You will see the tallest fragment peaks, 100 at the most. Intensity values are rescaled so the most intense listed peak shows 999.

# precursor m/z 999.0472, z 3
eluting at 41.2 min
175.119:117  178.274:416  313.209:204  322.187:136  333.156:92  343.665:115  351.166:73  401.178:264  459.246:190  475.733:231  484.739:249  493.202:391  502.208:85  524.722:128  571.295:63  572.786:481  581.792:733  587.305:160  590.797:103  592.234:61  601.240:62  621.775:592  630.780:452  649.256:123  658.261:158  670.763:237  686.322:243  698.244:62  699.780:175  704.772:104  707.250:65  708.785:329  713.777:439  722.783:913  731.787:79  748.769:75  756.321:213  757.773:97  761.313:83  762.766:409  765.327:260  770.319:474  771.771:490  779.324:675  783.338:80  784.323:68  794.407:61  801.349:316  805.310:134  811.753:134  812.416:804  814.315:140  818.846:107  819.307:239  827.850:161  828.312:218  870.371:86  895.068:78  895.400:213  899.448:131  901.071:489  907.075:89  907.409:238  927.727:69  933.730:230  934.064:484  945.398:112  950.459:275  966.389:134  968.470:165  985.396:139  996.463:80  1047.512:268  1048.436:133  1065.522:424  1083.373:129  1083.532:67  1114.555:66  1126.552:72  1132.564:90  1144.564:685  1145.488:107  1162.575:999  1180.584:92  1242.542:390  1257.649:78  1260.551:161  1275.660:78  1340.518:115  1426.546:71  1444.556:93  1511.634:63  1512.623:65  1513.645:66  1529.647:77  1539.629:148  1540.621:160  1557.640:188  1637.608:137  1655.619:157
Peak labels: b12-98^2 = 722.783, y6 = 812.416, b13-98^2 = 779.324, y10-98^2 = 621.775, b12^2 = 771.771, b12-18^2 = 762.766, b8-98^2 = 493.202, y10-98 = 1242.542, b6 = 801.349, b6^2 = 401.178, b5 = 686.322, b13-18^2 = 819.307, y10^2 = 670.763, b13^2 = 828.312, b2 = 313.209, y3 = 459.246, b13-98 = 1557.640, b14-98^2 = 827.850, y4 = 587.305, b11-98^2 = 658.261, b13 = 1655.619, b8-98 = 985.396, b13-18 = 1637.608, y2 = 322.187, precursor-98^3 = 966.389, y8-98 = 1048.436, b8 = 1083.373, y8-98^2 = 524.722, y1 = 175.119, b5^2 = 343.665, y10 = 1340.518, y9-98 = 1145.488, b12-98 = 1444.556, b7-98 = 870.371, b6-18 = 783.338, b6-17 = 784.323, b11^2 = 707.250, b4 = 571.295, b11-18^2 = 698.244, b10-98^2 = 601.240
Peptide call: RREEDDS[+79.9663]DSENELPPS[+79.9663]S[+79.9663]PQQHFR
Reliability: highly likely
Modifications: phosphorylation on S7, phosphorylation on S16 and phosphorylation on S17
Theoretical neutral mass: 2994.1220 Da
Explained intensity: 43%
Cleavages seen: 13 of 22
Neutral mass: 2994.120 Da
Order not fixed by the main ion series: S7-D8, S9-N11, P14-S17, P18-Q19

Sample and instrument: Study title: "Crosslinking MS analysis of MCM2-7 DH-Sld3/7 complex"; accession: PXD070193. Organism of origin: Saccharomyces cerevisiae. Crosslinking mass spectrometry was used to check the 3D organisation of the phosphorylated MCM2-7 double hexamer bound to Sld3-Sld7, especially the flexible Sld3/7 regions, in support of cryo-EM models. A single BS3-crosslinked preparation was digested and fractionated by size exclusion chromatography, and each fraction was analysed by LC-MS/MS, with some fractions injected twice. Sample details: run type: fraction series; material: purified MCM2-7 double hexamer-Sld3/Sld7 protein complex; treatment: BS3 crosslinking; dose: 5 mM BS3; extract: tryptic peptides, size exclusion enriched crosslinked peptides; fraction: SEC fraction 10. Digestion of the proteins employed trypsin. Mass spectrometer: Orbitrap Fusion Lumos.